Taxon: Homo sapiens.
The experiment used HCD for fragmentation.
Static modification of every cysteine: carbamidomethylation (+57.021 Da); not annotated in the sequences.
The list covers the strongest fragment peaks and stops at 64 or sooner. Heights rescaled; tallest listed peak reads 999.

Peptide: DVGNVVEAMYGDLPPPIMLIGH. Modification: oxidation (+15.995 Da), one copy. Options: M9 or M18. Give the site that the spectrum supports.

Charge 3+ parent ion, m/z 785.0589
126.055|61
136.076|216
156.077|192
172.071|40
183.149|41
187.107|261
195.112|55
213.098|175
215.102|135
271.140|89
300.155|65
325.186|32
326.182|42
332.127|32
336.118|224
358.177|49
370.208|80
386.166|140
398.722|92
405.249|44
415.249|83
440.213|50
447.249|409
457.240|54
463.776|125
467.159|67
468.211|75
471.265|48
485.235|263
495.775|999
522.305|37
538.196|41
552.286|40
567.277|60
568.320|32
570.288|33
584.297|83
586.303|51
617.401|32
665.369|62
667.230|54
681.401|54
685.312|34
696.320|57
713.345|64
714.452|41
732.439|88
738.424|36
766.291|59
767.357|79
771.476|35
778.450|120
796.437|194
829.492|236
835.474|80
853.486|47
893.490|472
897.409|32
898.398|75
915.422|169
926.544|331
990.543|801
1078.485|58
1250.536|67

For y9^2 at 495.775, y8 at 893.490 and y9 at 990.543, M18 gives a match and placement on M9 gives none. The modification resides on M18; written in full, DVGNVVEAMYGDLPPPIM[Oxidation]LIGH.

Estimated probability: 0.99
Peak identities:
495.775: y9^2
990.543: y9
893.490: y8
447.249: y8^2
926.544: y9-CH4SO
485.235: b5
187.107: a2
829.492: y8-CH4SO
336.118: internal YGD
136.076: immonium Y
796.437: y7
156.077: y1
213.098: y2
915.422: b9
386.166: b4
215.102: b2
463.776: y9-CH4SO^2
398.722: y7^2
271.140: internal VGN
732.439: y7-CH4SO
584.297: b6
415.249: y8-CH4SO^2
370.208: internal VGNV
767.357: b8-NH3
468.211: b5-NH3
898.398: b9-NH3
1250.536: b12
467.159: internal MYGD
300.155: internal VEA
713.345: b7
665.369: internal PPPIM[Oxidation]L
567.277: b6-NH3
1078.485: b10
696.320: b7-NH3
195.112: internal PP
457.240: a5
681.401: internal PPIM[Oxidation]LI
586.303: y5
358.177: internal PIM[Oxidation]
471.265: internal PIM[Oxidation]L
405.249: internal LPPP
326.182: y3
172.071: internal GN
552.286: internal PPPIM[Oxidation]
522.305: y5-CH4SO
897.409: b9-H2O
332.127: internal EAM